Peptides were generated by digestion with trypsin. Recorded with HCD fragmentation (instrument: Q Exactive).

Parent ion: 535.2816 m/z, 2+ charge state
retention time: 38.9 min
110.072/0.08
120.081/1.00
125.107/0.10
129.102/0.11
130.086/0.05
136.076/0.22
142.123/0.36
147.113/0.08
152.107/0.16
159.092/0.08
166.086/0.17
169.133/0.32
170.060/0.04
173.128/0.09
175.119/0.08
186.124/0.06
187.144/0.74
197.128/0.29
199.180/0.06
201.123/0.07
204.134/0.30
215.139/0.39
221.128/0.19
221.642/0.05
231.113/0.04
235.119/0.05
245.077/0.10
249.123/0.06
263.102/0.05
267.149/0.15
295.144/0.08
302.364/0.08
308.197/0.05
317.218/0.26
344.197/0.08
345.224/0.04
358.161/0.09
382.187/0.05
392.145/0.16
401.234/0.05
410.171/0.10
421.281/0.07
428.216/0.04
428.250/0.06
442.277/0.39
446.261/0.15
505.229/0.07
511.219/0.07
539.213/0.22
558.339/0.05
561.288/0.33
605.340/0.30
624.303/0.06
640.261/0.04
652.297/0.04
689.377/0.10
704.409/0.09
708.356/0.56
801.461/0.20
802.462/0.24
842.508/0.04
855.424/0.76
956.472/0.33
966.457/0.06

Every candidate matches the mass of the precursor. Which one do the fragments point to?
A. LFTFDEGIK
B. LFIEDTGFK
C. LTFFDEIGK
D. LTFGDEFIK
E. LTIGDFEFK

C

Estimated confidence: 99%
Labelled peaks: 147.113 (y1), 204.134 (y2), 317.218 (y3), 446.261 (y4), 561.288 (y5), 708.356 (y6), 855.424 (y7), 428.216 (y7²⁺), 956.472 (y8), 215.139 (b2), 624.303 (b5), 129.102 (y1-H2O), 130.086 (y1-NH3), 186.124 (y2-H2O), 428.250 (y4-H2O), 197.128 (b2-H2O), 344.197 (b3-H2O), 187.144 (a2), 221.128 (internal TF-CO), 231.113 (internal TF-H2O), 245.077 (internal DE), 249.123 (internal TF), 263.102 (internal FD), 267.149 (internal FF-CO), 295.144 (internal FF), 358.161 (internal DEI), 392.145 (internal FDE), 410.171 (internal FFD), 505.229 (internal FDEI), 511.219 (internal TFFD), 539.213 (internal FFDE), 120.081 (immonium F)